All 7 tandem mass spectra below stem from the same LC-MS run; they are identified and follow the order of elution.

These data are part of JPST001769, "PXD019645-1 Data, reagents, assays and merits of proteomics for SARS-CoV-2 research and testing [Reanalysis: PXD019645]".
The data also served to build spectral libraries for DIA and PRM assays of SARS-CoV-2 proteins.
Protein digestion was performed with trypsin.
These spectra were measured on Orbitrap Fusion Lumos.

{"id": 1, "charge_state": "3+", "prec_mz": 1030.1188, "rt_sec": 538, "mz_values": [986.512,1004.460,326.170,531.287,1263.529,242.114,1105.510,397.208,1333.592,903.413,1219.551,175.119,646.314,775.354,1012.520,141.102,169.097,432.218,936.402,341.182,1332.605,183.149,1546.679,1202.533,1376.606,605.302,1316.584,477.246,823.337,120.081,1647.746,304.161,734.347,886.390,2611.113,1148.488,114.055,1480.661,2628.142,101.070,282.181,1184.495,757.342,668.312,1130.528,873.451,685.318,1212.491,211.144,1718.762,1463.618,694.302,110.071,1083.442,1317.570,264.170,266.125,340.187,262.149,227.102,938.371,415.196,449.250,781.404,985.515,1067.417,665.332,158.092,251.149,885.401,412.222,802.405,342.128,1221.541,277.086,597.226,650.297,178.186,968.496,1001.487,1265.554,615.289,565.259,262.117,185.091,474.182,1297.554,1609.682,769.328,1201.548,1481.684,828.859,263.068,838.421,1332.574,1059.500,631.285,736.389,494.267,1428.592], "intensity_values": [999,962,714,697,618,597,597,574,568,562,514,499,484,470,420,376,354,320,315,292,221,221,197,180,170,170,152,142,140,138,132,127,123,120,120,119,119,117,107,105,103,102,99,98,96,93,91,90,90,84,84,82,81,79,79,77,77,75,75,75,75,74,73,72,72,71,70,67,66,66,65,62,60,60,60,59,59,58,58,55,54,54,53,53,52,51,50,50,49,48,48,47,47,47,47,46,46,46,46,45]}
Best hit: APLDPELHQESDM[Oxidation]EFNNTTQEDVQER (0.99)
Modifications: oxidation on M13; Error: -0.6 ppm; Matched intensity: 63%
Peak assignments: immonium Q = 101.070, immonium H = 110.071, immonium F = 120.081, a2+ = 141.102, y1-NH3+ = 158.092, b2+ = 169.097, y1+ = 175.119, PL-CO internal = 183.149, PL internal = 211.144, PE internal = 227.102, LH internal = 251.149, FN internal = 262.117, DM[Oxidation] internal = 263.068, b3-H2O+ = 264.170, HQ internal = 266.125, M[Oxidation]E internal = 277.086, b3+ = 282.181, y2+ = 304.161, PLD internal = 326.170, PEL internal = 340.187, DPE internal = 342.128, b4+ = 397.208, y3-NH3+ = 415.196, y3+ = 432.218, TQED internal = 474.182, PELH internal = 477.246, b5+ = 494.267, y4+ = 531.287, PELHQ internal = 605.302, y5+ = 646.314, PELHQE internal = 734.347, b7+ = 736.389, y6-H2O+ = 757.342, y6+ = 775.354, b8+ = 873.451, y7-H2O+ = 885.401, y7-NH3+ = 886.390, y7+ = 903.413, y8+ = 1004.460, y9+ = 1105.510, b20-H2O++ = 1148.488, y10-H2O+ = 1201.548, y10-NH3+ = 1202.533, y10+ = 1219.551, y11-NH3+ = 1316.584, b12+ = 1332.605, y11+ = 1333.592, y12-NH3+ = 1463.618, y12+ = 1480.661, y13+ = 1609.682, y22-CH4SO+ = 2628.142

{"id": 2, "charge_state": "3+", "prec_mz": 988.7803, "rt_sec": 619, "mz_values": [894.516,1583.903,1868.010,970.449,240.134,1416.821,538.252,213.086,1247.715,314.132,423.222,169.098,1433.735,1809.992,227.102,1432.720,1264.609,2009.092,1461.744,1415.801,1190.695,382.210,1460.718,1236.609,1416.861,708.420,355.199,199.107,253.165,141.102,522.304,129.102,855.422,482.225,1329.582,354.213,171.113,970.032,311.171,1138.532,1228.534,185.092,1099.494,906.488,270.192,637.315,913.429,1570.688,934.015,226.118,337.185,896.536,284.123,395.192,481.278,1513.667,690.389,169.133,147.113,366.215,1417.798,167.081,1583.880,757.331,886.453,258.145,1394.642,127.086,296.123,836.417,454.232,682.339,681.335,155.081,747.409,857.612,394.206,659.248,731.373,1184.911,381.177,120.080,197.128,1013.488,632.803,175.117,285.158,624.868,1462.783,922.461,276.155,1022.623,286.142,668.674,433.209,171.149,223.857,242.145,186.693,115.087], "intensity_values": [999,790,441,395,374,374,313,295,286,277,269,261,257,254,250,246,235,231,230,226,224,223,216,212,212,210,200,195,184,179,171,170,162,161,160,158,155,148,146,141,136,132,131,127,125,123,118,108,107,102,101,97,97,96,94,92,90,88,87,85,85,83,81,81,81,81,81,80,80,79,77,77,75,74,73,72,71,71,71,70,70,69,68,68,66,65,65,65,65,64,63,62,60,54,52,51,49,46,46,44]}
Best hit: TPDPAPEKPSESSAGPSTEEDFAVDFEK (0.99)
Modifications: none; Error: -0.2 ppm; Matched intensity: 28%
Peak assignments: immonium F = 120.080, y1-H2O+ = 129.102, y1+ = 147.113, a2+ = 171.113, b2+ = 199.107, AGP internal = 226.118, y2-H2O+ = 258.145, y2+ = 276.155, DPA internal = 284.123, a3+ = 286.142, b3-H2O+ = 296.123, b3+ = 314.132, PEK-H2O internal = 337.185, PEK internal = 355.199, PDPA internal = 381.177, PAPE internal = 395.192, y3+ = 423.222, DFAV internal = 433.209, a5+ = 454.232, b5+ = 482.225, y4+ = 538.252, y5+ = 637.315, PSTEED internal = 659.248, y13++ = 757.331, b8+ = 836.417, y7+ = 855.422, y8+ = 970.449, y9+ = 1099.494, y10+ = 1228.534, y11+ = 1329.582, b14+ = 1394.642, y13+ = 1513.667, y14+ = 1570.688

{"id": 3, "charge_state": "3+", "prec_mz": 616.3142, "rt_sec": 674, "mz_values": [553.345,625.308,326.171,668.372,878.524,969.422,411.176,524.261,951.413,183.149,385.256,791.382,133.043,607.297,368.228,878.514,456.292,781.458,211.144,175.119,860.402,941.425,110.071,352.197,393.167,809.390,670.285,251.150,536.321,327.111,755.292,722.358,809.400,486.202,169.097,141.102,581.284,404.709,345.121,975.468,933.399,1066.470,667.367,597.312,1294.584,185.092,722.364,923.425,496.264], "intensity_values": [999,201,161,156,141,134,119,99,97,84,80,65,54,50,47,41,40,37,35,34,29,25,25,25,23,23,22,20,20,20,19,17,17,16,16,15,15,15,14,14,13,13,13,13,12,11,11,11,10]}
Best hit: SWHLTPSC[Carbamidomethyl]PLDPAPLR (0.99)
Modifications: carbamidomethylation on C8; Error: +0.6 ppm; Matched intensity: 91%
Peak assignments: immonium H = 110.071, immonium C(cam) = 133.043, PA-CO internal = 141.102, PA internal = 169.097, y1+ = 175.119, PL-CO internal = 183.149, PS internal = 185.092, PL internal = 211.144, HL internal = 251.150, PLD internal = 326.171, PSC[Carbamidomethyl]-H2O internal = 327.111, PSC[Carbamidomethyl] internal = 345.121, HLT internal = 352.197, y3-NH3+ = 368.228, y3+ = 385.256, b3-H2O+ = 393.167, b3+ = 411.176, y4+ = 456.292, C[Carbamidomethyl]PLD internal = 486.202, a4+ = 496.264, b4+ = 524.261, y5-NH3+ = 536.321, y5+ = 553.345, b10-H2O++ = 581.284, a5+ = 597.312, b5-H2O+ = 607.297, b5+ = 625.308, y6+ = 668.372, PSC[Carbamidomethyl]PLD internal = 670.285, b6+ = 722.364, y7+ = 781.458, b7-H2O+ = 791.382, b7+ = 809.390, y8+ = 878.514, a8+ = 941.425, b8-H2O+ = 951.413, b8+ = 969.422, b9+ = 1066.470, b11+ = 1294.584

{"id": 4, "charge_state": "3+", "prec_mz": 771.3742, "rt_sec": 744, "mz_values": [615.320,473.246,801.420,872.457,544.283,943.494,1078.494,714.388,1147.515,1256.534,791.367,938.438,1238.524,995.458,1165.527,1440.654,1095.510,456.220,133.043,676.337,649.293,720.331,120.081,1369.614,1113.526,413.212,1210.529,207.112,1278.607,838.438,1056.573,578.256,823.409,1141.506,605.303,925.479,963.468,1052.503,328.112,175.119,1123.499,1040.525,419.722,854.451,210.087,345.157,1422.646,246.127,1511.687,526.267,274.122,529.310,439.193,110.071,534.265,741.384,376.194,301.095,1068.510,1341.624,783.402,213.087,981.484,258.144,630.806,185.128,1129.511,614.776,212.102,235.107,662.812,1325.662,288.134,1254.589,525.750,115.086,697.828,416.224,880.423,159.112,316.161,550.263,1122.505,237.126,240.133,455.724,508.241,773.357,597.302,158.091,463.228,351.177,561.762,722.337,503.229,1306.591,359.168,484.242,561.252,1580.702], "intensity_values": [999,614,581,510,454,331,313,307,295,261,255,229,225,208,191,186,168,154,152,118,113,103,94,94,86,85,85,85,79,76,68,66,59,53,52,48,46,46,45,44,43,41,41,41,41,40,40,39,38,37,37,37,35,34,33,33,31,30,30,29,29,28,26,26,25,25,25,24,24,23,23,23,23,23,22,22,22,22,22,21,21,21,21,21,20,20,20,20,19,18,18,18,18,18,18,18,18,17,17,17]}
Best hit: DPDIHAAAFGTC[Carbamidomethyl]LAASVAAPGSGR (0.99)
Modifications: carbamidomethylation on C12; Error: -0.3 ppm; Matched intensity: 75%
Peak assignments: immonium H = 110.071, immonium F = 120.081, immonium C(cam) = 133.043, y1-NH3+ = 158.091, y1+ = 175.119, LA internal = 185.128, b2+ = 213.087, y5++ = 237.126, AAP internal = 240.133, C[Carbamidomethyl]L-CO internal = 246.127, ASV internal = 258.144, C[Carbamidomethyl]L internal = 274.122, b3+ = 328.112, C[Carbamidomethyl]LA internal = 345.157, HAAA internal = 351.177, y4-NH3+ = 359.168, y4+ = 376.194, y5-NH3+ = 456.220, PDIH internal = 463.228, y5+ = 473.246, PDIHA internal = 534.265, y6+ = 544.283, a5+ = 550.263, b5+ = 578.256, PDIHAA internal = 605.303, y7+ = 615.320, b6+ = 649.293, y8+ = 714.388, b7+ = 720.331, b8-H2O+ = 773.357, y9-H2O+ = 783.402, b8+ = 791.367, y9+ = 801.420, y18-H2O++ = 823.409, y10-H2O+ = 854.451, y10+ = 872.457, y11-H2O+ = 925.479, b9+ = 938.438, y11+ = 943.494, b10+ = 995.458, y12+ = 1056.573, b11-H2O+ = 1078.494, b12-H2O+ = 1238.524, b12+ = 1256.534, a13+ = 1341.624, b13+ = 1369.614, b14-H2O+ = 1422.646, b14+ = 1440.654, b15+ = 1511.687, b16-H2O+ = 1580.702

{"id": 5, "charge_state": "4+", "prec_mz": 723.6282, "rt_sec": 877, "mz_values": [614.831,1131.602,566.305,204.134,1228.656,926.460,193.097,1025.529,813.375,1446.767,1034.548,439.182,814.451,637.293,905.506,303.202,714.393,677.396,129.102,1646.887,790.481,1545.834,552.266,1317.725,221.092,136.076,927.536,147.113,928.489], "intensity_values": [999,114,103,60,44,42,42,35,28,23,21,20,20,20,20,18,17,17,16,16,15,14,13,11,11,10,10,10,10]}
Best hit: GEEAHLPPVSDLTVEFDKLNLQNIGR (0.90)
Modifications: none; Error: +0.4 ppm; Matched intensity: 6%
Peak assignments: b6+ = 637.293, y7+ = 814.451, y8+ = 927.536, y11+ = 1317.725, y12+ = 1446.767, y13+ = 1545.834, y14+ = 1646.887

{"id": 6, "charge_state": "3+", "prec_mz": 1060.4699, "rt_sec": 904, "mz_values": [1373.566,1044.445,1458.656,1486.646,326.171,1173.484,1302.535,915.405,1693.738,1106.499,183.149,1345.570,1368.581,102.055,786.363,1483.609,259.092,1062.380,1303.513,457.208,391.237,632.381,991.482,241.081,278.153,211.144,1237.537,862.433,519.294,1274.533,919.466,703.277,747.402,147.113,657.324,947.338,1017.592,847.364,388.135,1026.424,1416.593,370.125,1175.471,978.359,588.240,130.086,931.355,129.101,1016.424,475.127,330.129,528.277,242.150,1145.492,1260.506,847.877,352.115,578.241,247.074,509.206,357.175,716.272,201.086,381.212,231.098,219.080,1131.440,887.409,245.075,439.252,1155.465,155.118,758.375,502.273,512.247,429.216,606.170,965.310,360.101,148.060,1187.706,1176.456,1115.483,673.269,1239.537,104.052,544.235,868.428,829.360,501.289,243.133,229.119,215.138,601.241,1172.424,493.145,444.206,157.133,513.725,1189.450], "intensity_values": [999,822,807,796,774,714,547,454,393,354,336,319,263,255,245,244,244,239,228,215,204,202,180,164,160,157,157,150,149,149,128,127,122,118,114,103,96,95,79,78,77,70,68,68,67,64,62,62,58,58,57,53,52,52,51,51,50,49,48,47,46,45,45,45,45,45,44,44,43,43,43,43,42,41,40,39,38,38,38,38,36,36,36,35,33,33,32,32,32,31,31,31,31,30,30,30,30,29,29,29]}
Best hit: IEREEEEEEEALPLDMMDEDDLQLMK (0.99)
Modifications: none; Error: -0.0 ppm; Matched intensity: 84%
Peak assignments: immonium E = 102.055, immonium M = 104.052, y1-H2O+ = 129.101, y1-NH3+ = 130.086, y1+ = 147.113, LP-CO internal = 183.149, EA internal = 201.086, LP internal = 211.144, a2+ = 215.138, DM-CO internal = 219.080, LD internal = 229.119, EE-CO internal = 231.098, EE-H2O internal = 241.081, LQ internal = 242.150, b2+ = 243.133, DE internal = 245.075, DM internal = 247.074, EE internal = 259.092, y2+ = 278.153, PLD internal = 326.171, EEA internal = 330.129, DLQ internal = 357.175, DED internal = 360.101, EEE-H2O internal = 370.125, EEE internal = 388.135, y3+ = 391.237, LPLD internal = 439.252, PLDM internal = 457.208, DEDD internal = 475.127, DMMD internal = 493.145, y4-NH3+ = 502.273, b8-H2O++ = 513.725, y4+ = 519.294, b4+ = 528.277, EREE internal = 544.235, b9-H2O++ = 578.241, y5+ = 632.381, b5+ = 657.324, PLDMMD internal = 703.277, y6+ = 747.402, b6+ = 786.363, y7+ = 862.433, a7+ = 887.409, b7+ = 915.405, y8+ = 991.482, b8-H2O+ = 1026.424, b8+ = 1044.445, y9+ = 1106.499, a9+ = 1145.492, b9-H2O+ = 1155.465, b9+ = 1173.484, y10+ = 1237.537, a10+ = 1274.533, b10+ = 1302.535, a11+ = 1345.570, y11+ = 1368.581, b11+ = 1373.566, a12+ = 1458.656, y12+ = 1483.609, b12+ = 1486.646, y14+ = 1693.738

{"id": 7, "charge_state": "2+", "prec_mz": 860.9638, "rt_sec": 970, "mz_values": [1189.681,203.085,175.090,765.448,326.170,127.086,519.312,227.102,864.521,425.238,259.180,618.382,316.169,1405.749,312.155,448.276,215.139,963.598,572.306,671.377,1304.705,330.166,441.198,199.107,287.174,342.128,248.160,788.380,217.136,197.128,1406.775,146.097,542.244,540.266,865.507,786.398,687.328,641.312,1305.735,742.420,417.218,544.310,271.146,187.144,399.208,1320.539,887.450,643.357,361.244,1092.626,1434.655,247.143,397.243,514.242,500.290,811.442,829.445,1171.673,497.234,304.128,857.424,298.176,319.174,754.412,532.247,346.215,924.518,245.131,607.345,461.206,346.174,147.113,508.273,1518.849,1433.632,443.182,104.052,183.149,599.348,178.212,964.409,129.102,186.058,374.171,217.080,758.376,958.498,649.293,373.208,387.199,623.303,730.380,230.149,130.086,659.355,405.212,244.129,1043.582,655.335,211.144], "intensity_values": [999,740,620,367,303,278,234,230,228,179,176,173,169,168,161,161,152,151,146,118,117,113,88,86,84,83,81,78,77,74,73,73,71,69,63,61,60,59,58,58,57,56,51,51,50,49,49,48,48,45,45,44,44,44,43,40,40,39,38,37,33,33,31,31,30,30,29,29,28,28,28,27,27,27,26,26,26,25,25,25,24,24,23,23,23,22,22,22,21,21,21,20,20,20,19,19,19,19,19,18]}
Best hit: AMITDPEVVFVASLTK (0.99)
Modifications: none; Error: +0.8 ppm; Matched intensity: 71%
Peak assignments: immonium M = 104.052, y1-H2O+ = 129.102, y1-NH3+ = 130.086, y1+ = 147.113, a2+ = 175.090, IT-CO internal = 187.144, IT-H2O internal = 197.128, PE-CO internal = 199.107, b2+ = 203.085, IT internal = 215.139, TD internal = 217.080, MI-CO internal = 217.136, PE internal = 227.102, y2-H2O+ = 230.149, MI internal = 245.131, VF internal = 247.143, y2+ = 248.160, ITD-H2O internal = 312.155, b3+ = 316.169, PEV internal = 326.170, ITD internal = 330.166, DPE internal = 342.128, y3+ = 361.244, ASLT internal = 373.208, b4-H2O+ = 399.208, FVAS internal = 405.212, b4+ = 417.218, PEVV internal = 425.238, DPEV internal = 441.198, y4+ = 448.276, MITD internal = 461.206, y5+ = 519.312, b5+ = 532.247, PEVVF internal = 572.306, y6+ = 618.382, PEVVFV internal = 671.377, y7+ = 765.448, y8+ = 864.521, y10+ = 1092.626, y11-H2O+ = 1171.673, y11+ = 1189.681, y12+ = 1304.705, y13+ = 1405.749, y14+ = 1518.849